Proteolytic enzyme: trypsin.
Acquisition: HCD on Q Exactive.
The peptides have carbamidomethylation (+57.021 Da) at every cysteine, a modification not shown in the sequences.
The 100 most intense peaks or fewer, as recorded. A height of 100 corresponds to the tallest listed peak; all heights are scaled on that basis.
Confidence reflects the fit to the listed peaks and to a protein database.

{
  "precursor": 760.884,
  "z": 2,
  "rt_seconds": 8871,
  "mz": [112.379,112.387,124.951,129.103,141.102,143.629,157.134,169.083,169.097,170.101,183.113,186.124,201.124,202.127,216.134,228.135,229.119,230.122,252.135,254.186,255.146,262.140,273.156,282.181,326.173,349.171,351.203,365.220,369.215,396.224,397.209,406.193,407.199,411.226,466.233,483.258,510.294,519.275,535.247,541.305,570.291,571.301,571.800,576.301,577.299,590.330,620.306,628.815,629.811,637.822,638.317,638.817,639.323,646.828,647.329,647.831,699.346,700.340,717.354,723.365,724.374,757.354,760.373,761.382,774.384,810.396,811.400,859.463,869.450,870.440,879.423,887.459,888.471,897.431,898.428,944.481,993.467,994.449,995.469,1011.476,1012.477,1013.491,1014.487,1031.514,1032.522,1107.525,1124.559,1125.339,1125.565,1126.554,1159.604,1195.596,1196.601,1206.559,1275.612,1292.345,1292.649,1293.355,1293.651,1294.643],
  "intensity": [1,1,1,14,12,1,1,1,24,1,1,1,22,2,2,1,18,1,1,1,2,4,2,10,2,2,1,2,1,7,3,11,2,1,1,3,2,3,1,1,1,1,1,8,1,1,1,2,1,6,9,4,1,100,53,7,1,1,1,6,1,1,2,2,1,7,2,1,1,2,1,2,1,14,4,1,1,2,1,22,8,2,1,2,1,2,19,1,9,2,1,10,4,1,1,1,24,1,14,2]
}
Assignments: y(2) at 262.140; y(3) at 349.171; y(4) at 406.193; y(5) at 519.275; y(6) at 576.301; y(7) at 723.365; y(8) at 810.396; y(9) at 897.431; y(10) at 1011.476; y(11) at 1124.559; y(12) at 1195.596; y(13) at 1292.649; y(13)++ at 646.828; b(2) at 229.119; b(3) at 326.173; b(4) at 397.209; b(5) at 510.294; y(9)-H2O at 879.423; y(10)-H2O at 993.467; y(10)-NH3 at 994.449; y(11)-NH3 at 1107.525; y(13)-NH3 at 1275.612; y(13)-H2O++ at 637.822; y(13)-NH3++ at 638.317; a(2) at 201.124; a(4) at 369.215; PA-CO internal at 141.102; PA internal at 169.097; SK internal at 216.134; LN internal at 228.135; GSK-H2O internal at 255.146; GSK internal at 273.156; PAL internal at 282.181; PALN internal at 396.224; EPAL internal at 411.226; PALNS internal at 483.258; PALNSS internal at 570.291; PA internal M+1 at 170.101; a(2) M+1 at 202.127; b(2) M+1 at 230.122; y(4) M+1 at 407.199; y(6) M+1 at 577.299; y(13)-NH3++ M+1 at 638.817; y(13)-NH3++ M+2 at 639.323; y(13)++ M+1 at 647.329; y(13)++ M+2 at 647.831; y(7) M+1 at 724.374; y(8) M+1 at 811.400; y(9) M+1 at 898.428; y(10) M+1 at 1012.477; y(11) M+1 at 1125.565; y(12) M+1 at 1196.601; y(13) M+1 at 1293.651; y(13) M+2 at 1294.643
Proposed peptides:
#1 VEPALNSSFGLGSKD (99%)
Modifications: none; Elemental formula: C66H105N17O24; Matched intensity: 90%; Bond coverage: 12 of 14; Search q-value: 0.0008; Observed mass: 1519.753 Da